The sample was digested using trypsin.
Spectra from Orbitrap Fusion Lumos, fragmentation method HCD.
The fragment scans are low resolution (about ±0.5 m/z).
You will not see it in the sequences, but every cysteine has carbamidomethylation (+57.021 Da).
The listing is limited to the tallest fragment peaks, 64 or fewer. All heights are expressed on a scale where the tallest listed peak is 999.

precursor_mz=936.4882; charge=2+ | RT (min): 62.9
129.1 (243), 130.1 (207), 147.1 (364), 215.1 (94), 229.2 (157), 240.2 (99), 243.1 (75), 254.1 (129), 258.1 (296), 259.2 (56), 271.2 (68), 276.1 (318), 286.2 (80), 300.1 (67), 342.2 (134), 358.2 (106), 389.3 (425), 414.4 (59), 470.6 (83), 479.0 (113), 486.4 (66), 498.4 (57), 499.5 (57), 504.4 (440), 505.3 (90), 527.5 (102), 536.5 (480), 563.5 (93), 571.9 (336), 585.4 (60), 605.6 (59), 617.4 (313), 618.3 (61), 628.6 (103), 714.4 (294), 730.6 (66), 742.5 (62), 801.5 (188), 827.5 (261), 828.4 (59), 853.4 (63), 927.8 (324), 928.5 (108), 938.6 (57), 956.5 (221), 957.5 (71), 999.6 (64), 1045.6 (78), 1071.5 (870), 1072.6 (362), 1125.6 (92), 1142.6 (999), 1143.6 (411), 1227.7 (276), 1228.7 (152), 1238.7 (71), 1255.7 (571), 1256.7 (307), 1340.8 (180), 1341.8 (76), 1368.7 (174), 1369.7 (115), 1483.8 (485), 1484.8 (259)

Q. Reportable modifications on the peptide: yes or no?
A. Nope.

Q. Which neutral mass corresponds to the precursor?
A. Neutral mass: 1870.962 Da; formula: (m/z − 1.00728) × 2.

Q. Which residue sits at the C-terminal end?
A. Residue: lysine (K).

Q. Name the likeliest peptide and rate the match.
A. NRLNSELEDAIIDLEK
ID confidence: 99%

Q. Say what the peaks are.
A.
m/z 129.1: y1-H2O
m/z 147.1: y1
m/z 243.1: a2
m/z 254.1: b2-NH3
m/z 258.1: y2-H2O
m/z 271.2: b2
m/z 276.1: y2
m/z 389.3: y3
m/z 479.0: b8 2+
m/z 486.4: y4-H2O
m/z 498.4: b4
m/z 504.4: y4
m/z 505.3: y4 isotope
m/z 536.5: b9 2+
m/z 571.9: b10 2+
m/z 585.4: b5
m/z 617.4: y5
m/z 618.3: y5 isotope
m/z 628.6: b11 2+
m/z 714.4: b6
m/z 730.6: y6
m/z 742.5: b13 2+
m/z 801.5: y7
m/z 827.5: b7
m/z 828.4: b7 isotope
m/z 927.8: precursor-H2O 2+
m/z 938.6: b8-H2O
m/z 956.5: b8
m/z 957.5: b8 isotope
m/z 1045.6: y9
m/z 1071.5: b9
m/z 1072.6: b9 isotope
m/z 1125.6: b10-NH3
m/z 1142.6: b10
m/z 1143.6: b10 isotope
m/z 1227.7: a11
m/z 1238.7: b11-NH3
m/z 1255.7: b11
m/z 1256.7: b11 isotope
m/z 1340.8: a12
m/z 1368.7: b12
m/z 1369.7: b12 isotope
m/z 1483.8: b13
m/z 1484.8: b13 isotope